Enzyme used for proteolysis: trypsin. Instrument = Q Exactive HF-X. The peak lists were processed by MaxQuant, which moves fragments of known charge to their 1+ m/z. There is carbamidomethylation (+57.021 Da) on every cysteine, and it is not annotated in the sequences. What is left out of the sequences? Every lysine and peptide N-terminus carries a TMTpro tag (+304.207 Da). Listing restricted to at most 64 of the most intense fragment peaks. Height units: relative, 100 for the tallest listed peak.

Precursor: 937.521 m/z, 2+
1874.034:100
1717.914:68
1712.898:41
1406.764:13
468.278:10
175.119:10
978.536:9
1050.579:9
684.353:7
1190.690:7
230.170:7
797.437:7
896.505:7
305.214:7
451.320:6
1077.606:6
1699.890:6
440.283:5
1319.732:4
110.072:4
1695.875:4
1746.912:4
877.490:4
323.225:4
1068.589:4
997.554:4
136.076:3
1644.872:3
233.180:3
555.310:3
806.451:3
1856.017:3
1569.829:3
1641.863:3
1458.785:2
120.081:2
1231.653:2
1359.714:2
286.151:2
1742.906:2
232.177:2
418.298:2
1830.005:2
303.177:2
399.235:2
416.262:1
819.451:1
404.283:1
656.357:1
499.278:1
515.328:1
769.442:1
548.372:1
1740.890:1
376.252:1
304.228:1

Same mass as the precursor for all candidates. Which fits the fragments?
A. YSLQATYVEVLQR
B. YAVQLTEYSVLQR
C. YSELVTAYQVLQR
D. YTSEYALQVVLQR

Candidate C. Count of matched b and y ions: 11 for A, 9 for B, 21 for C and 10 for D.

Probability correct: 99%
Fragment assignments: 136.076 imm Y | 175.119 y1 | 286.151 y2-NH3 | 303.177 y2 | 305.214 cleaved tag | 399.235 y3-NH3 | 416.262 y3 | 440.283 a1 | 468.278 b1 | 515.328 y4 | 555.310 b2 | 656.357 a3 | 684.353 b3 | 769.442 a4 | 797.437 b4 | 806.451 y6 | 877.490 y7 | 896.505 b5 | 978.536 y8 | 997.554 b6 | 1050.579 b7-H2O | 1068.589 b7 | 1077.606 y9 | 1190.690 y10 | 1231.653 b8 | 1319.732 y11 | 1359.714 b9 | 1406.764 y12 | 1458.785 b10 | 1874.034 precursor